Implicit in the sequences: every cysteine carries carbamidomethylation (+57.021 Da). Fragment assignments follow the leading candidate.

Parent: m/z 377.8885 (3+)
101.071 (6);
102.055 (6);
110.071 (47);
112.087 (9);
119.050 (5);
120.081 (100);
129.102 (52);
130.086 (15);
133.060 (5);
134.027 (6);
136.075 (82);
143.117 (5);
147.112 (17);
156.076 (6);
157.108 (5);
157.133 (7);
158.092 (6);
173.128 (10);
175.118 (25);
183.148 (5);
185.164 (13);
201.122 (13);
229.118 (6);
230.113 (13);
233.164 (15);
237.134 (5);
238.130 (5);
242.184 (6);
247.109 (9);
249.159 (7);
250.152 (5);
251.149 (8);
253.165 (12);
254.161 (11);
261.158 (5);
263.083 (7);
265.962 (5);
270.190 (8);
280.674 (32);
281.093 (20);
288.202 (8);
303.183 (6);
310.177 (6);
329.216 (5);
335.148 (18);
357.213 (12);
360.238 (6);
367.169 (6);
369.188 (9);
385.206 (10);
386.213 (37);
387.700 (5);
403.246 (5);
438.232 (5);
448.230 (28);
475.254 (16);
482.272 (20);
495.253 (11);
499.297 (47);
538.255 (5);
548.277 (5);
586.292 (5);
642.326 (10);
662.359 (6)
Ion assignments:
133.060	y1
230.113	y2
386.213	y3
499.297	y4
250.152	y4++
662.359	y5
242.184	b2
357.213	b3
369.188	y3-NH3
482.272	y4-NH3
329.216	a3
112.087	Imm-R-NH3
136.075	Imm-Y
Putative peptide: LKDLYIRPN [98%]
Modified residues: none
Molecular formula: C52H86N14O14
Calculated monoisotopic mass: 1130.6448 Da
Explained intensity: 28%
Bonds covered: 7 of 8
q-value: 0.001
Source protein: FACT complex subunit SPT16 (SUPT16H, Q9Y5B9)
Protein's organism: Homo sapiens
Precursor neutral mass: 1130.644 Da
Order not fixed by the main ion series: L1-K2

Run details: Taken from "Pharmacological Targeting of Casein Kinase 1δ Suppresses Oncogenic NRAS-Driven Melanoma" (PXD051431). Species of origin: Homo sapiens. The study asks how oncogenic NRAS Q61 mutants are stabilised in melanoma and identifies CK1δ and the deubiquitinase USP46 as regulators. Tandem affinity purification coupled to mass spectrometry was used to find interactors of FLAG-S-tagged NRAS Q61R and USP46, compared with an empty vector control, in melanoma cells. Sample details: material: cells; treatment: bait: FLAG-S-USP46; extract: tandem affinity purification (anti-FLAG then S-protein). The enzyme used for digestion was trypsin. Peptides were fragmented with HCD and the spectra were recorded on Q Exactive.